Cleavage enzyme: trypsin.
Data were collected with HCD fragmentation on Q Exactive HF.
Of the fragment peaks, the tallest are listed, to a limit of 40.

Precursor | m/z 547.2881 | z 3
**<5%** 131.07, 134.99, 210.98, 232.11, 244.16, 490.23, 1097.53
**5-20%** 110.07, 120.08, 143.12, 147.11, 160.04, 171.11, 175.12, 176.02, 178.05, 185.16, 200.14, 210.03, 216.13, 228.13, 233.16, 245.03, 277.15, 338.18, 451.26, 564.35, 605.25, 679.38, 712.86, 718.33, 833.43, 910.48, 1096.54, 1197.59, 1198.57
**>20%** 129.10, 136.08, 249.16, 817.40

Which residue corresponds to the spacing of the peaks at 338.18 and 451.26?
The match is leucine or isoleucine (L/I): gap 113.08, residue mass 113.08.

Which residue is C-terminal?
Arginine, symbol R.

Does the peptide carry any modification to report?
No, nothing to report.

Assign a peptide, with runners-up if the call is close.
1. SKNLTGECKDLIYR - 0.99

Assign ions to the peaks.
imm. Y at 136.08 | y(1) at 175.12 | b(2) at 216.13 | y(2) at 338.18 | y(3) at 451.26 | y(4) at 564.35 | y(5) at 679.38 | y(12)(2+) at 712.86 | y(7) at 910.48 | y(9) at 1096.54 | y(10) at 1197.59